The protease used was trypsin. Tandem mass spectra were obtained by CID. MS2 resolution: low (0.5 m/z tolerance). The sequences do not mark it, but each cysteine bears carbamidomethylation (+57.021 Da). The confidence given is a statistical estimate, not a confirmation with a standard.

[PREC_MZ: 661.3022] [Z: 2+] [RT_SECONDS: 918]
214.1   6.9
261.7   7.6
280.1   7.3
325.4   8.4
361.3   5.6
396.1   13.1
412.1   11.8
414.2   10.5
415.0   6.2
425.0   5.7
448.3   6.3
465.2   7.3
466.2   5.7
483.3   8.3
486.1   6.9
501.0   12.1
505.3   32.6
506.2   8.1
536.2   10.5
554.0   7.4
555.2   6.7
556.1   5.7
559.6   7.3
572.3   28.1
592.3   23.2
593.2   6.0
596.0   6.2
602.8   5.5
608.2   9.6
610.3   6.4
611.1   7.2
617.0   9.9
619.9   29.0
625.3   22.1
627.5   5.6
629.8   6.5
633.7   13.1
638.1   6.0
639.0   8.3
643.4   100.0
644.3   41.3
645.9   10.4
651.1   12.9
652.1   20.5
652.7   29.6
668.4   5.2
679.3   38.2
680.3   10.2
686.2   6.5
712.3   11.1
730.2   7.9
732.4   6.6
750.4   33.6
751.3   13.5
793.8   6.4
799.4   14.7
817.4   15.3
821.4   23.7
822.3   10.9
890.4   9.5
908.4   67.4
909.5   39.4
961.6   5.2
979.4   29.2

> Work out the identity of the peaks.
361.3 is y3 +GER, 448.3 is y4 +S, 505.3 is y5 +G, 592.3 is y6 +S, 679.3 is y7 +S, 750.4 is y8 +A, 821.4 is y9 +A, 908.4 is y10 +S, 979.4 is y11 +A, 414.2 is b5, 572.3 is b7 +SA, 643.4 is b8 +A, 730.2 is b9 +S, 817.4 is b10 +S, 732.4 is y8-H2O, 890.4 is y10-H2O, 483.3 is b6-H2O, 625.3 is b8-H2O, 712.3 is b9-H2O, 799.4 is b10-H2O, 506.2 is y5 13C, 593.2 is y6 13C, 644.3 is b8 13C, 680.3 is y7 13C, 751.3 is y8 13C, 822.3 is y9 13C, 909.5 is y10 13C

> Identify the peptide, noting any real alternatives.
EAAAASAASSGSGER
Estimated confidence: very high, 99%
Alternatives: none

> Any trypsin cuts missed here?
None present.

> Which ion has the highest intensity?
m/z 643.4 is labelled b8, which refers to the first 8 residues (EAAAASAA), charge 1+.